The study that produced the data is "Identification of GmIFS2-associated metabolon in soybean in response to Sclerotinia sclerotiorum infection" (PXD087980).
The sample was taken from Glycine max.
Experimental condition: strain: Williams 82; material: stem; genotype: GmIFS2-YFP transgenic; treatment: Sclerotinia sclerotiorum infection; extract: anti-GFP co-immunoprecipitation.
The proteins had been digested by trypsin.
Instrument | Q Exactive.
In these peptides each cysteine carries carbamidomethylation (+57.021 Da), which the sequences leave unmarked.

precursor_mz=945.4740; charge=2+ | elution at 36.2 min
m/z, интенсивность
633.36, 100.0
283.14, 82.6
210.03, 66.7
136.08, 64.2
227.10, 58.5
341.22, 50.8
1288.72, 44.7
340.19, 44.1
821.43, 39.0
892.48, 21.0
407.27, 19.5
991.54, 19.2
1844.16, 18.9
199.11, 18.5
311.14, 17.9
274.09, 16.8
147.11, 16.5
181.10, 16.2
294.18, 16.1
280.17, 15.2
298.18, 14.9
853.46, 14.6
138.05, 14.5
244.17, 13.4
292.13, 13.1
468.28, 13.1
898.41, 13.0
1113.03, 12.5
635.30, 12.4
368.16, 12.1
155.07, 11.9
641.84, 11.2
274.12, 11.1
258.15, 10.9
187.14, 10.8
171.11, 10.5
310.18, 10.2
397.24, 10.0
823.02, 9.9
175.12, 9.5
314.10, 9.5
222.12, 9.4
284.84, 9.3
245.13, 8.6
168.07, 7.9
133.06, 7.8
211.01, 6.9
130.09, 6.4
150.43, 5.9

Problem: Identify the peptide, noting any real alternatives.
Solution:
1. YFGSM(ox)PTVVASTPELFK | 0.99

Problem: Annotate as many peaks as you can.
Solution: {"y1-NH3": 130.09, "imm Y": 136.08, "y1": 147.11, "VA internal": 171.11, "PT-H2O internal": 181.10, "PT internal": 199.11, "PE internal": 227.10, "FGS-H2O internal": 274.12, "PTV-H2O internal": 280.17, "a2": 283.14, "FGS internal": 292.13, "y2": 294.18, "PTV internal": 298.18, "b2": 311.14, "PEL internal": 340.19, "b3": 368.16, "PTVV internal": 397.24, "y3": 407.27, "PTVVA internal": 468.28, "y5": 633.36, "y7": 821.43, "y8": 892.48, "y9": 991.54, "y12": 1288.72}

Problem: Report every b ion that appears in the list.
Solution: b2 and b3.